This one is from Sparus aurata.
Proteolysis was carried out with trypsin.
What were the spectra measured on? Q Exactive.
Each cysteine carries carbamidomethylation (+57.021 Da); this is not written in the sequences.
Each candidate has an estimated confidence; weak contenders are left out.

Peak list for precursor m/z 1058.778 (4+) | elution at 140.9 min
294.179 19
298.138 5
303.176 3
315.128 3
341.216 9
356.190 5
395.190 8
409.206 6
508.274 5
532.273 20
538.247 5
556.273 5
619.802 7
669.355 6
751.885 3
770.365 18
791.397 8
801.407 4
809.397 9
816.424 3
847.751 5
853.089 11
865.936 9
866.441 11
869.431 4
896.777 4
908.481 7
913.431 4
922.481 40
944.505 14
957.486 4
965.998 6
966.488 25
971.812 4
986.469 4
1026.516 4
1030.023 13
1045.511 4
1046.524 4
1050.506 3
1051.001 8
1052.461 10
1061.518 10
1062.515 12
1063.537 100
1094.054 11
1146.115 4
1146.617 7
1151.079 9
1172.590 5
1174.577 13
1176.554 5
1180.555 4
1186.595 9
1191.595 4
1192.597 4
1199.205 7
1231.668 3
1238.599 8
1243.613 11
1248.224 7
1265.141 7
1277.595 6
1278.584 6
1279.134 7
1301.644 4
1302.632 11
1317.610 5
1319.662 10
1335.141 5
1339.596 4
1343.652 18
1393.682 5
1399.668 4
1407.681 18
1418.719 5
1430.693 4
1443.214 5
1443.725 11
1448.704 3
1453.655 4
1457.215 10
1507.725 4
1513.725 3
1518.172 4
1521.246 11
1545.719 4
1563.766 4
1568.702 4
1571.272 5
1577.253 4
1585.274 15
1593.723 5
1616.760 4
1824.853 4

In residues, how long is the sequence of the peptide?
A total of 37 residues.

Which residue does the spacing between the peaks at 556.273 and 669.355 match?
The interval measures 113.082 and matches leucine or isoleucine (L/I), residue mass 113.084.

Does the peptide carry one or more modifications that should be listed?
No, nothing to report.

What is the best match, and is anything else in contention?
YRELTAGLQEANRDLISQQNANAEQVQQPPAELFDFK
Confidence in the match: 0.99

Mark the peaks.
y2 294.179 | internal-PAE 298.138 | internal-EAN 315.128 | internal-QVQ 356.190 | internal-PPAE 395.190 | y3 409.206 | internal-PPAEL 508.274 | y9^2 532.273 | y4 556.273 | y5 669.355 | b13^2 751.885 | b7 791.397 | b14^2 809.397 | b23^3 853.089 | b15^2 865.936 | b15^2 isotope 866.441 | y7 869.431 | b16^2 922.481 | b17-NH3^2 957.486 | b17^2 965.998 | y8 966.488 | b26^3 971.812 | b18^2 1030.023 | y9 1063.537 | b19^2 1094.054 | b20^2 1151.079 | y10-NH3 1174.577 | b21^2 1186.595 | y10 1191.595 | y10 isotope 1192.597 | b22^2 1243.613 | b23^2 1279.134 | y11-H2O 1301.644 | y11-NH3 1302.632 | y11 1319.662 | b24-NH3^2 1335.141 | b24^2 1343.652 | b25^2 1407.681 | y12 1418.719 | y25^2 1443.725 | b26-NH3^2 1448.704 | b26^2 1457.215 | b27^2 1521.246 | b28^2 1585.274

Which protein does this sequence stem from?
Dynactin subunit 1 (DCTN1, A0A671VQY2), residues 521 to 557.